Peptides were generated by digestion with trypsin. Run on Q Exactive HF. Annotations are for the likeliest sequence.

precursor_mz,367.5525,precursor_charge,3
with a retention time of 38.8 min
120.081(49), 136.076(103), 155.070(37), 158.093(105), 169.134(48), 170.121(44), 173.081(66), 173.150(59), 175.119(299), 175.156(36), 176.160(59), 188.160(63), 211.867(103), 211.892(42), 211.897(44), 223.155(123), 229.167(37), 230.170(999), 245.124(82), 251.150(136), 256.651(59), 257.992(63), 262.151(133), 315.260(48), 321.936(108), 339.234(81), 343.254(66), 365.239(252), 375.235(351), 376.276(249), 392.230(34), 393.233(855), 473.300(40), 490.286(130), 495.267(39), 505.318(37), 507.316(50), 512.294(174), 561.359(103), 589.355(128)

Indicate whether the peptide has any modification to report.
Yes - a TMT 6/10/11-plex tag on the N-terminus.

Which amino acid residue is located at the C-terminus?
The residue is arginine (R).

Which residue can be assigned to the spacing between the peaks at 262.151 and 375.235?
Measured gap 113.084 versus residue mass 113.084: a match to leucine or isoleucine (L/I).

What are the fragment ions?
175.119 -> y1 +R | 262.151 -> y2 +S | 375.235 -> y3 +L | 512.294 -> y4 +H | 256.651 -> y4 2+ | 393.233 -> b1 +(+229.16)-Y | 490.286 -> b2 +P | 589.355 -> b3 +V | 158.093 -> y1-NH3 | 245.124 -> y2-NH3 | 495.267 -> y4-NH3 | 365.239 -> a1 | 561.359 -> a3 | 223.155 -> HL-CO internal | 251.150 -> HL internal | 136.076 -> immonium Y | 230.170 -> whole tag

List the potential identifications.
(+229.16)-YPVHLSR
Certainty: confident
Not ruled out: none found

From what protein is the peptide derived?
dCTP pyrophosphatase 1 (Dctpp1, Q9QY93), residues 129 to 135.

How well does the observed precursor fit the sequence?
From the calculated m/z, 367.5520, an error of +1.4 ppm follows.